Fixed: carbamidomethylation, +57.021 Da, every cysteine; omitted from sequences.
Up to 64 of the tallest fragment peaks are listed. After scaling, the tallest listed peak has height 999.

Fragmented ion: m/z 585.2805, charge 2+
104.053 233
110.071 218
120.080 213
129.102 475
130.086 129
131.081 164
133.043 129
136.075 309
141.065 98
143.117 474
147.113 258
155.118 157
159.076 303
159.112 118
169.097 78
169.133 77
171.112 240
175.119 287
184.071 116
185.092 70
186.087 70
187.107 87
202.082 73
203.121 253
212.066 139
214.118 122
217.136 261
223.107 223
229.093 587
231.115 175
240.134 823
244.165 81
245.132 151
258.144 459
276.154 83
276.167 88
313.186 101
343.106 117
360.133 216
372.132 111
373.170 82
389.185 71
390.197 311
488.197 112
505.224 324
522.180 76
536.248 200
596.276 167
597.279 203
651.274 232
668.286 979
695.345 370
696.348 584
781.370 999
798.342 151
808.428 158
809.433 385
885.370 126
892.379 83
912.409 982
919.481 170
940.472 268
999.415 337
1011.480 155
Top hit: ASVMLYDNEK, 99%
Modified residues: none; Chemical formula: C50H80N12O18S; Bonds covered: 8 of 9; Protein match: Protein enabled homolog isoform X1 (LOC116299325, A0A6P8I757); Position in protein: 11-20; Order not fixed by the main ion series: A1-S2
Matched peaks:
* 104.053 = imm(M)
* 129.102 = y1-H2O
* 130.086 = y1-NH3
* 131.081 = a2
* 136.075 = imm(Y)
* 141.065 = b2-H2O
* 147.113 = y1
* 159.076 = b2
* 159.112 = internal SV-CO
* 169.097 = internal SV-H2O
* 187.107 = internal SV
* 203.121 = internal VM-CO
* 217.136 = internal ML-CO
* 231.115 = internal VM
* 240.134 = b3-H2O
* 245.132 = internal ML
* 258.144 = b3
* 276.154 = y2
* 373.170 = y3-NH3
* 389.185 = b4
* 390.197 = y3
* 488.197 = y4-NH3
* 505.224 = y4
* 522.180 = internal YDNE
* 668.286 = y5
* 781.370 = y6
* 912.409 = y7
* 1011.480 = y8

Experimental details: The analysed material came from Actinia fragacea. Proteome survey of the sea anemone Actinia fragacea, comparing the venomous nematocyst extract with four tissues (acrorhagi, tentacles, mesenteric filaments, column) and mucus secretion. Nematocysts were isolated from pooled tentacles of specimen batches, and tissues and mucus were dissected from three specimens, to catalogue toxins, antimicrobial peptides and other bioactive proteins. Recorded for this sample: material: nematocysts; extract: SDT buffer protein extract, trypsin digest. Protease: trypsin. The data come from Q Exactive HF.